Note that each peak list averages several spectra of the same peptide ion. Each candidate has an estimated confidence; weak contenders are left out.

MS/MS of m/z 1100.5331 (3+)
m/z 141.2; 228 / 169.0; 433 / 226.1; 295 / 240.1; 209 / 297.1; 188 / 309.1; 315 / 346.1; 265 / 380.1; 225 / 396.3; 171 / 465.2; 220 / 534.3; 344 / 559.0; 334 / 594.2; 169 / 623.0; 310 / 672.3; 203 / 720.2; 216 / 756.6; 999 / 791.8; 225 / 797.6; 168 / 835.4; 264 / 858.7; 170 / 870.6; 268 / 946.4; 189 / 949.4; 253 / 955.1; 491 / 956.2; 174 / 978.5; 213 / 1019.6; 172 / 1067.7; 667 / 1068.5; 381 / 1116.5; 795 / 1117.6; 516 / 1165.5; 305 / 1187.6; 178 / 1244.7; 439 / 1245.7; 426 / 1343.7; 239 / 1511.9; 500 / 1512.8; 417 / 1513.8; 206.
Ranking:
* TEDVQM[+15.9949]NDSEPQ[+0.9840]PAASAPAVGAPALSTLHHLK: 0.85
* TEDVQM[+15.9949]N[+0.9840]DSEPQPAASAPAVGAPALSTLHHLK: 0.05
Cleavages seen: 14 of 31 | Order not fixed by the main ion series: T1-D3, V4-M6, N7-D8, S9-E10, P11-Q12, P13-S16, P18-A19, A24-L25, S26-L28, H29-K32
Peak identities for the first candidate: 346.1 (b3); 534.3 (y4); 559.0 (y10^2); 594.2 (y11^2); 623.0 (y12^2); 672.3 (y13^2); 720.2 (b6); 756.6 (y15^2); 791.8 (y16^2); 835.4 (y7); 949.4 (b8); 955.1 (y20^2); 1019.6 (y9); 1067.7 (y22^2); 1116.5 (y10); 1117.6 (y10 M+1); 1165.5 (b10); 1187.6 (y11); 1244.7 (y12); 1245.7 (y12 M+1); 1343.7 (y13); 1511.9 (y15); 1512.8 (y15 M+1)

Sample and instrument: The sample originates from Zea mays. The technique used to fragment the peptides was HCD. The fragment scans are low resolution (about ±0.5 m/z).